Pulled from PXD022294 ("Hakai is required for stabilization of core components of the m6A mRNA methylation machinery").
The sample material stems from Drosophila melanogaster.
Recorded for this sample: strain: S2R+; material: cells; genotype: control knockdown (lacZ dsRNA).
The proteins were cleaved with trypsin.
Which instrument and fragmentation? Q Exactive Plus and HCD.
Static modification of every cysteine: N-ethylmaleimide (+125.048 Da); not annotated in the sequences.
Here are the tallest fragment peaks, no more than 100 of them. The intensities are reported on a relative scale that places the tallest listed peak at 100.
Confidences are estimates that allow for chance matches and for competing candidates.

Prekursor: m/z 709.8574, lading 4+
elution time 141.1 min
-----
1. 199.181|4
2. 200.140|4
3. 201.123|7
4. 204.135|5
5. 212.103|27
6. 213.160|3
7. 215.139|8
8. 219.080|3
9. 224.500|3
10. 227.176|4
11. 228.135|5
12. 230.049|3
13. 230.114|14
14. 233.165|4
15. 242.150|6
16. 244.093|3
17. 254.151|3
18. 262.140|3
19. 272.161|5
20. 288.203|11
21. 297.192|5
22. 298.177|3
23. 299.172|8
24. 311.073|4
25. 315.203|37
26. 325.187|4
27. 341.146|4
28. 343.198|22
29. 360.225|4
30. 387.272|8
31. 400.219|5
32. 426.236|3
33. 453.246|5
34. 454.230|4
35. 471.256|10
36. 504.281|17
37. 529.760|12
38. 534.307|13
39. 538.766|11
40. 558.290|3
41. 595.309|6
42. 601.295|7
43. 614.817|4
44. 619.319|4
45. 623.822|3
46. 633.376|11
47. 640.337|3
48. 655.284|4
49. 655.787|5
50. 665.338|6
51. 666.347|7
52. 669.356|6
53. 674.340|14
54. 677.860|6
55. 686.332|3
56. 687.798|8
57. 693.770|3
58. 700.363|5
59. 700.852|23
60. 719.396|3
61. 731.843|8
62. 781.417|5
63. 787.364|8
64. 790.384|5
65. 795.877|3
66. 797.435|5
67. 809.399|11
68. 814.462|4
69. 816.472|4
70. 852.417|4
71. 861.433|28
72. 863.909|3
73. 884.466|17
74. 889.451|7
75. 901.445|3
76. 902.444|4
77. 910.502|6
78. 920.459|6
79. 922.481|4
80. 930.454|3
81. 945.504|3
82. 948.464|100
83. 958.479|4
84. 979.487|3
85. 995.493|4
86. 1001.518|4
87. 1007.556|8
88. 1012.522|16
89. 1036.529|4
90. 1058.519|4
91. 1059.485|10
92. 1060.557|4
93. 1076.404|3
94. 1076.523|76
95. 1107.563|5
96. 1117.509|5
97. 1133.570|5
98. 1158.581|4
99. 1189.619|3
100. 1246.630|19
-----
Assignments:
| m/z | ion |
|---|---|
| 204.135 | y2 |
| 640.337 | y6 |
| 674.340 | y13^2+ |
| 731.843 | y14^2+ |
| 795.877 | y15^2+ |
| 852.417 | y16^2+ |
| 920.459 | b8 |
| 1133.570 | b10 |
| 623.822 | b11^2+ |
| 665.338 | y13-H2O^2+ |
| 787.364 | y15-NH3^2+ |
| 902.444 | b8-H2O |
| 1001.518 | b9-H2O |
| 558.290 | b10-H2O^2+ |
| 614.817 | b11-H2O^2+ |
| 215.139 | a2 |
Top candidate: ELLQHNANVNIQDSYGDTALHDAIGK, leaning, 65% or something else, doubtful, 35%
Precursor neutral mass: 2835.400 Da